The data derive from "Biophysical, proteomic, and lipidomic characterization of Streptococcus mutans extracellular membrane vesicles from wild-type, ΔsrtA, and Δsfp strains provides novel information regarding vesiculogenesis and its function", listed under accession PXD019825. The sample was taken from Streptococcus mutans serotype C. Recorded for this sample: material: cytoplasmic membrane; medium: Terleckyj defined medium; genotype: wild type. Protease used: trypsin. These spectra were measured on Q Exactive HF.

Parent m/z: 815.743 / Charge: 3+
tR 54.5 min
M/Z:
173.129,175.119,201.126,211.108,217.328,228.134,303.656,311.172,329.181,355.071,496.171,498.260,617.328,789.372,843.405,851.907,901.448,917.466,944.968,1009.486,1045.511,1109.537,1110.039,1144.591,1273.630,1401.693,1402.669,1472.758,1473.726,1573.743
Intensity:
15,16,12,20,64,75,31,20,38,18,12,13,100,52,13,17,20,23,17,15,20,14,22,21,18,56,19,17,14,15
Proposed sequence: VQTVESVETAGAEVQKGN[Deamidated]AIEER
Confidence: 0.98
Next best: n/a
PTMs: deamidation on N18; Elemental formula: C101H169N29O41; Intensity explained: 72%; Cleavages seen: 14 of 22; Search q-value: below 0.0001; Taxon: Streptococcus mutans; Neutral mass: 2444.207 Da
Peaks accounted for: 175.12: y1; 211.11: b2-17; 228.13: b2; 311.17: b3-18; 329.18: b3; 617.33: y5; 789.37: y7; 843.41: y16-17(2+); 851.91: y16(2+); 901.45: y17(2+); 917.47: y8; 944.97: y18(2+); 1009.49: y19(2+); 1045.51: y9; 1109.54: y21(2+); 1110.04: y21(2+) isotope; 1144.59: y10; 1273.63: y11; 1401.69: y13